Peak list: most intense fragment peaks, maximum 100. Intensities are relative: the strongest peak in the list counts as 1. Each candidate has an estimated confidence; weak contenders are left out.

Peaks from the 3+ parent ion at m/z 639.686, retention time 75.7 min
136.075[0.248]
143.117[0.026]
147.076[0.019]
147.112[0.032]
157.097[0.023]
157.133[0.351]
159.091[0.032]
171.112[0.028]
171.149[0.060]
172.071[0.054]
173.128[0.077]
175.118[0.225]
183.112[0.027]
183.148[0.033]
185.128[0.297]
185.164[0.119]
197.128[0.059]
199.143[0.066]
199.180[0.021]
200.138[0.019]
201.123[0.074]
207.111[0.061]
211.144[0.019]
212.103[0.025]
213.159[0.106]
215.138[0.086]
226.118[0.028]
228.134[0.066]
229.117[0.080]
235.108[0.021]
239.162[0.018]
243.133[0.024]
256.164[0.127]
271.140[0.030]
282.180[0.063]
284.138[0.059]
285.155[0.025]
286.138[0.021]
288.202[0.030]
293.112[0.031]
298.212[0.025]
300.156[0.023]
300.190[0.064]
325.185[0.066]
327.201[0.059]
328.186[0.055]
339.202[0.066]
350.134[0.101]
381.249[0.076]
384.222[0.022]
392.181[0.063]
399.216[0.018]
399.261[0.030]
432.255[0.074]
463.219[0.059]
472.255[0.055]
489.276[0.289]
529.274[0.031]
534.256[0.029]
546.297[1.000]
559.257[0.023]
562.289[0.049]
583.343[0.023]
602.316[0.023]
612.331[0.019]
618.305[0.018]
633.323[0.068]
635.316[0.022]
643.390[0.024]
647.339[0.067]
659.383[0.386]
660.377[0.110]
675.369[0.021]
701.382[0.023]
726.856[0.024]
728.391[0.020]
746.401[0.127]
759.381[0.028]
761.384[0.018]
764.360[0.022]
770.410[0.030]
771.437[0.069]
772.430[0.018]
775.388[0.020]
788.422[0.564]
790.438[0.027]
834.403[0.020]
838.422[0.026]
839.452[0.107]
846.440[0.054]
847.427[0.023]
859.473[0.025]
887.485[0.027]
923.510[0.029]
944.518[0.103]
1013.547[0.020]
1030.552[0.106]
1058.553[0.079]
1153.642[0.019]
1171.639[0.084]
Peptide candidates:
  ALAYDLVLNGVELGGGSIR, 0.99
Explained intensity: 75%
Bond coverage: 16 of 18
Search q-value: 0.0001
Stretches of unproven order: Y4-D5, G16-S17
Ion assignments: 175.118 = y1 | 288.202 = y2 | 432.255 = y4 | 489.276 = y5 | 546.297 = y6 | 659.383 = y7 | 788.422 = y8 | 887.485 = y9 | 944.518 = y10 | 1058.553 = y11 | 1171.639 = y12 | 923.510 = y18²⁺ | 185.128 = b2 | 256.164 = b3 | 534.256 = b5 | 647.339 = b6 | 746.401 = b7 | 1030.552 = b10 | 529.274 = y6-NH3 | 770.410 = y8-H2O | 728.391 = b7-H2O | 157.133 = a2 | 143.117 = int. LG-CO | 157.097 = int. GV | 171.112 = int. LG | 172.071 = int. NG | 173.128 = int. SI-CO | 183.112 = int. SI-H2O | 185.164 = int. LV-CO | 200.138 = int. LN-CO | 201.123 = int. SI | 207.111 = int. AY-CO | 213.159 = int. LV | 215.138 = int. EL-CO | 228.134 = int. LN | 229.117 = int. DL | 235.108 = int. AY | 243.133 = int. EL | 271.140 = int. NGV | 285.155 = int. LNG | 286.138 = int. GVE | 300.156 = int. ELG | 327.201 = int. VLN | 328.186 = int. DLV | 350.134 = int. AYD | 384.222 = int. VLNG | 392.181 = int. YDL | 463.219 = int. LAYD | 136.075 = Y immonium

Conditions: The sample analysed here came from Moorella thermoacetica ATCC 39073. Sample details: strain: ATCC 39073; material: spores; treatment: sporulation at 55 °C; medium: meat liver agar; extract: total spore protein extract. Digestion enzyme: trypsin. Spectra were acquired by HCD fragmentation; the instrument was Exactive Plus.